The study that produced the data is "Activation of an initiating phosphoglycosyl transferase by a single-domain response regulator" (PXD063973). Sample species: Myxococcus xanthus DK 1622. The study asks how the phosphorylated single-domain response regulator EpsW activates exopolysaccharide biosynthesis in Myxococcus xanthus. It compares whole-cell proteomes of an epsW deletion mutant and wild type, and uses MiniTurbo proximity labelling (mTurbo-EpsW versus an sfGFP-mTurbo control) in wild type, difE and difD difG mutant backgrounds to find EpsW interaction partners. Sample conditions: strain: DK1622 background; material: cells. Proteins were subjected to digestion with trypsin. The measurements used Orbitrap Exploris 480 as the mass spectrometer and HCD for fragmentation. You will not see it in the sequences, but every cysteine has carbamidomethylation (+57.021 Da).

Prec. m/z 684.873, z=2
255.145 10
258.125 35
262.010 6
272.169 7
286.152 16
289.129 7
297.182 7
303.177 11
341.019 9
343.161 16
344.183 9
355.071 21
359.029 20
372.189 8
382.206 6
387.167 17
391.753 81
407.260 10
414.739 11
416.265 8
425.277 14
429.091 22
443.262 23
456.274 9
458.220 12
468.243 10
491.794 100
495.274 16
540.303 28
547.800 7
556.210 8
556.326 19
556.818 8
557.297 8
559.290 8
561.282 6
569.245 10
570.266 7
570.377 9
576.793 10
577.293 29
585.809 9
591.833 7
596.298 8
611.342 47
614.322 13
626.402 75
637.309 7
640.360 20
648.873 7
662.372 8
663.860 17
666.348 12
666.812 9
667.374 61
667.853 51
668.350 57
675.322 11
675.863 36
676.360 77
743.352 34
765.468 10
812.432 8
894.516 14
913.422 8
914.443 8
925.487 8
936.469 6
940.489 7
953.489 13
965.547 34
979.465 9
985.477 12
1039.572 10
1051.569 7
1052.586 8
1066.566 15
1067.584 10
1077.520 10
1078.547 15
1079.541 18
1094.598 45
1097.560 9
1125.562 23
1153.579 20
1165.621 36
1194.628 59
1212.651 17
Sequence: WAEAERPILQR (secure)
PTMs: none | Molecular formula: C61H97N19O17 | Calculated monoisotopic mass: 1367.7310 Da | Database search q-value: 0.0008 | Precursor neutral mass: 1367.731 Da
Matched peaks:
258.13  b2
286.15  y2-NH3
303.18  y2
387.17  b3
391.75  y6^2+
416.27  y3
456.27  y7^2+
468.24  b8-H2O^2+
491.79  y8^2+
547.80  y9-NH3^2+
569.25  b5-H2O
591.83  y10^2+
626.40  y5
675.86  parent-H2O^2+
676.36  parent-NH3^2+
743.35  b6
765.47  y6-NH3
894.52  y7-NH3
925.49  a8
936.47  b8-NH3
953.49  b8
965.55  y8-NH3
1066.57  b9
1094.60  y9-NH3
1165.62  y10-NH3
1194.63  b10